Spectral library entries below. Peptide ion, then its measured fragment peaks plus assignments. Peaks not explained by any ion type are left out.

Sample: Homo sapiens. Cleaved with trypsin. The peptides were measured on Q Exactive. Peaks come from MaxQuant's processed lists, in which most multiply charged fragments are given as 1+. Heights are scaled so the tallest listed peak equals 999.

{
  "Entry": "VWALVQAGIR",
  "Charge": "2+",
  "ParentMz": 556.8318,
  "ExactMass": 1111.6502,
  "mz": [159.0909,175.1186,185.1279,228.1324,230.1286,258.1230,258.1592,284.1948,286.1541,345.2242,357.1885,371.2065,416.2622,470.2772,498.7830,544.3181,643.3871,756.4695,827.5067,1013.5931],
  "intensity": [60,71,15,13,10,51,220,12,227,20,128,20,45,12,22,179,499,379,999,83],
  "ann": ["imm(W)","y1","int AL","int VQ","int WA-CO","int WA","a2","int ALV","b2","y3","b3","int WAL","y4","b4","y9-NH3++","y5","y6","y7","y8","y9"]
}
Confidence: very high

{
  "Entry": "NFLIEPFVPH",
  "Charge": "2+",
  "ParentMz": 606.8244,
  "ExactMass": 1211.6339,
  "mz": [156.0765,199.1798,215.1387,217.1331,227.1744,234.1232,235.1184,243.1330,245.0917,245.1280,253.1286,262.1176,344.1956,347.2063,352.1964,357.1860,358.1766,375.2016,488.2778,596.3197,707.3542,725.3636,838.4465,942.5059,951.5311],
  "intensity": [159,69,80,48,47,558,306,57,22,131,999,340,107,16,21,55,23,531,12,235,146,63,80,66,75],
  "ann": ["y1","int LI-CO","int IE-CO","int PF-CO","int LI","a2","y2-H2O","int IE","b2-NH3","int PF","y2","b2","int PFV","a3","y3","b3-H2O","b3-NH3","b3","b4","y5","y6-H2O","y6","y7","b8-H2O","y8"]
}
Confidence: very high

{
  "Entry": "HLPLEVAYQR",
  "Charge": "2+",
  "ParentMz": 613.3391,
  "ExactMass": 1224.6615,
  "mz": [175.1185,183.1484,211.1425,223.1546,251.1492,340.1849,537.2772,544.8046,636.3438,765.3887,878.4702,958.4905,975.5212,1088.6010,1225.6569],
  "intensity": [28,19,13,307,370,19,13,12,34,23,24,16,999,37,54],
  "ann": ["y1","int LP-CO","int LP","a2","b2","int PLE","y4","y9++","y5","y6","y7","y8-NH3","y8","y9","precursor"]
}
Confidence: very high

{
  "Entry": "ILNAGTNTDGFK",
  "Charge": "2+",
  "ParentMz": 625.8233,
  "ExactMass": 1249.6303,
  "mz": [147.1123,158.0918,186.0867,199.1802,227.1748,228.1340,230.1138,341.2172,351.2034,560.2832,567.2802,617.3122,681.3233,782.3721,839.3887,910.4257,1006.4622,1007.4501,1024.4664,1137.5449],
  "intensity": [131,69,89,559,234,75,32,141,130,34,79,31,89,131,636,365,80,271,999,95],
  "ann": ["y1","int NA-CO","int NA","a2","b2","int LN","int AGT","b3","y3","y11-H2O++","y5","precursor-NH3++","y6","y7","y8","y9","y10-H2O","y10-NH3","y10","y11"]
}
Confidence: very high